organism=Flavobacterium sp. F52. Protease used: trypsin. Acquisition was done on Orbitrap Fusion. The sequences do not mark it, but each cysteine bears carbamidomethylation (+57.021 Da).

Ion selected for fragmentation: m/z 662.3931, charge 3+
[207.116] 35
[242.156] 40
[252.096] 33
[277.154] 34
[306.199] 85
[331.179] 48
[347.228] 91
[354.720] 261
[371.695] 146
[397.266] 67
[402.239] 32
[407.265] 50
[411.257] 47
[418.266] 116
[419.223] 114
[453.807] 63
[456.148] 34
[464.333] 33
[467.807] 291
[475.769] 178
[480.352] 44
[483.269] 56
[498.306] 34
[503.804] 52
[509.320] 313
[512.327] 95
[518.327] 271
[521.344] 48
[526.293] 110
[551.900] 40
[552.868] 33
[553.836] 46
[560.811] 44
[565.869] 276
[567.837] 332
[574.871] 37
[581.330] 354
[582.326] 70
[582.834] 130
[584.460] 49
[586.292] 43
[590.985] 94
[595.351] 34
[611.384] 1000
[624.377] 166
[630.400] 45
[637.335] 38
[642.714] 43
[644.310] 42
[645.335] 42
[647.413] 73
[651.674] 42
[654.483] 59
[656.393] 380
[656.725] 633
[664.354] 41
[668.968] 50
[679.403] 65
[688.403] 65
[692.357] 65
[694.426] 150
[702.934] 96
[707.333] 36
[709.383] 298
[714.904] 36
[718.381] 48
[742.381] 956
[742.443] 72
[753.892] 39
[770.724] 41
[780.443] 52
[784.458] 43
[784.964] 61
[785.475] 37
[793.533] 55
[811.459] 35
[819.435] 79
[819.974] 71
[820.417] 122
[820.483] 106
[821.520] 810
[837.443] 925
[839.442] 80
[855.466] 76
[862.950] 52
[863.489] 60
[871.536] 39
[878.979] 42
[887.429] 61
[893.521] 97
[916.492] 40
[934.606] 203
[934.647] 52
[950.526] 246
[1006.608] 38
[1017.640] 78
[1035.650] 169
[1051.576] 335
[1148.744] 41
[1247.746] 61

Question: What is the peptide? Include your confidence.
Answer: ERIVLPLLTIQQYALSK (firm)

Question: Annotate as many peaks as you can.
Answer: 611.384 = b5 | 837.443 = y7 | 821.520 = b7 | 656.725 = parent-NH3+++ | 656.393 = parent-H2O+++ | 581.330 = y5 | 1051.576 = y9 | 509.320 = b9-H2O++ | 709.383 = y6 | 467.807 = b8++ | 565.869 = b10-H2O++ | 518.327 = b9++ | 354.720 = b6++ | 950.526 = y8 | 934.606 = b8 | 475.769 = y8++ | 1035.650 = b9 | 694.426 = b12-NH3++ | 582.834 = y10++ | 820.417 = y7-NH3 | 418.266 = y4 | 419.223 = y7++ | 526.293 = y9++ | 702.934 = b12++ | 347.228 = y3 | 306.199 = b5++ | 819.435 = y7-H2O | 1017.640 = b9-H2O | 819.974 = b14++ | 679.403 = y12-NH3++ | 692.357 = y6-NH3 | 784.964 = y14-H2O++ | 630.400 = b11-NH3++ | 784.458 = b13++ | 1148.744 = b10 | 574.871 = b10++ | 785.475 = y14-NH3++ | 811.459 = b14-NH3++ | 498.306 = b4

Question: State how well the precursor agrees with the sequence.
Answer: Theoretical m/z = 662.3980, thus error = -7.4 ppm.

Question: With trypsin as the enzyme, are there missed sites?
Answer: The enzyme failed to cut after R2, giving a count of 1.

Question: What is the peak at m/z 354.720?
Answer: The m/z 354.720 peak is b6++, meaning the first 6 residues (ERIVLP), charge 2+.

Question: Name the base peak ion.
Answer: The peak at m/z 611.384 is b5: the first 5 residues (ERIVL), charge 1+.